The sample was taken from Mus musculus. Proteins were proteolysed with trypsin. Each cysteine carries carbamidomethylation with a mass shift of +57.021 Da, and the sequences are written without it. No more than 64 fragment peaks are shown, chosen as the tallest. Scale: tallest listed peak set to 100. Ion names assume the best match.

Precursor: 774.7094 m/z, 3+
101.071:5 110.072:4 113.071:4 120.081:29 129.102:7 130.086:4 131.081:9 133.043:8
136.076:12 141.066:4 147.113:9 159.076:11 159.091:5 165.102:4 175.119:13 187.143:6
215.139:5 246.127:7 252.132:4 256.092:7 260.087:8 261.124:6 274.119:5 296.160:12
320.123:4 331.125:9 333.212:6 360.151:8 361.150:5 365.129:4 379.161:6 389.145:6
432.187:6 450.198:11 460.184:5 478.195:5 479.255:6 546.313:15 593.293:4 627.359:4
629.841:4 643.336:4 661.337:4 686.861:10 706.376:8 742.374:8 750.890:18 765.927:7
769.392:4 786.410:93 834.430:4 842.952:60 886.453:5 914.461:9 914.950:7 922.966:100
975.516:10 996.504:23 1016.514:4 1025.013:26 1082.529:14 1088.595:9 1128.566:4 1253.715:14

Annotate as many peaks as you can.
{"101.07": "immonium Q", "120.08": "immonium F", "131.08": "a2", "133.04": "immonium C(cam)", "141.07": "b2-H2O", "159.08": "b2", "175.12": "y1", "256.09": "b3-H2O", "260.09": "internal SDG", "320.12": "internal DGF", "331.13": "b4", "365.13": "internal GFC", "450.20": "a5", "460.18": "b5-H2O", "478.20": "b5", "546.31": "y4", "629.84": "y10 2+", "661.34": "y5", "686.86": "y11 2+", "742.37": "y12-NH3 2+", "750.89": "y12 2+", "786.41": "y13 2+", "842.95": "y14 2+", "914.46": "y15-NH3 2+", "922.97": "y15 2+", "996.50": "y16 2+", "1025.01": "y17 2+", "1082.53": "y18 2+", "1128.57": "y9-NH3"}

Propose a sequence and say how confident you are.
ASDGFCIAQNIELIEDSQRR
Chance of being right: 99%
Alternative assignments: none

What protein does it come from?
Lymphocyte antigen 6C1 (Ly6c1, P0CW02), residues 48 to 67; it is shared, with other genes numbering 1.

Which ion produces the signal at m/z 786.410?
That peak, m/z 786.410, is y13 2+: the last 13 residues (AQNIELIEDSQRR), charge 2+.

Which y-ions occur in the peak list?
y1, y4, y5, y10, y11, y12, y13, y14, y15, y16, y17 and y18.